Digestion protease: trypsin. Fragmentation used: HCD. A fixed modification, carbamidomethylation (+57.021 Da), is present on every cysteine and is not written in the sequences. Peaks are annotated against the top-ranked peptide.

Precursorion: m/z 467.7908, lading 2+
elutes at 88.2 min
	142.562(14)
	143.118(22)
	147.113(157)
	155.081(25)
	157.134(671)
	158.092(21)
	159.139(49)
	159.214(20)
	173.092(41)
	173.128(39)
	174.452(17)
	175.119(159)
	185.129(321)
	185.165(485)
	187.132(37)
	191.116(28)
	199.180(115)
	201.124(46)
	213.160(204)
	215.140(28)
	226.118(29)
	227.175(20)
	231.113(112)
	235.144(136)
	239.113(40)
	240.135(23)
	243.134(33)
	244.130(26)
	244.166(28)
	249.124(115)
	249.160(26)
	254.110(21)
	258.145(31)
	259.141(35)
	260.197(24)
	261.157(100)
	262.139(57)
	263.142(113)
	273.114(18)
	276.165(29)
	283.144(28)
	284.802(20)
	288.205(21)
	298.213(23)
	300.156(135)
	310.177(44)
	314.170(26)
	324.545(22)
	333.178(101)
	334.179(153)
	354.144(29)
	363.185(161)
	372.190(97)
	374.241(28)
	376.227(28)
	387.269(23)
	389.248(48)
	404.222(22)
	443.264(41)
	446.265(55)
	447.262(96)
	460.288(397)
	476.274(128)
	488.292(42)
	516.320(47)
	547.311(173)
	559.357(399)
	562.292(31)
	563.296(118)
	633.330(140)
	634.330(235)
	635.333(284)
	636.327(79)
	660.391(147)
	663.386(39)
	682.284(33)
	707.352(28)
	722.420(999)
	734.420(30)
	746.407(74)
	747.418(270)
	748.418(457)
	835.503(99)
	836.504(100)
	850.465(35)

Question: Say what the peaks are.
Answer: 158.092 [y1-NH3], 175.119 [y1], 185.165 [a2], 213.160 [b2], 259.141 [y2-NH3], 276.165 [y2], 334.179 [int(YVA)], 376.227 [b3], 389.248 [y3], 443.264 [y4-NH3], 447.262 [int(LYVA)], 460.288 [y4], 559.357 [y5], 722.420 [y6], 835.503 [y7], 836.504 [y7 M+1]

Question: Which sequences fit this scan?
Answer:
* VLYVALTR (very strong)

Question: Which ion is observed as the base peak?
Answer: m/z 722.420 is labelled y6, which refers to the last 6 residues (YVALTR), charge 1+.

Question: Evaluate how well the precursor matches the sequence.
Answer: m/z (calc) = 467.7897; error = +2.5 ppm.

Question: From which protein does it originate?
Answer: DNA 3'-5' helicase (B9G79_03685, A0A1Z3N5H0, Bdellovibrio bacteriovorus), residues 762 to 769 (not unique: other genes encoding it, 1).

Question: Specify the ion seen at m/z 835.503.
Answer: At m/z 835.503: y7, corresponding to the last 7 residues (LYVALTR), charge 1+.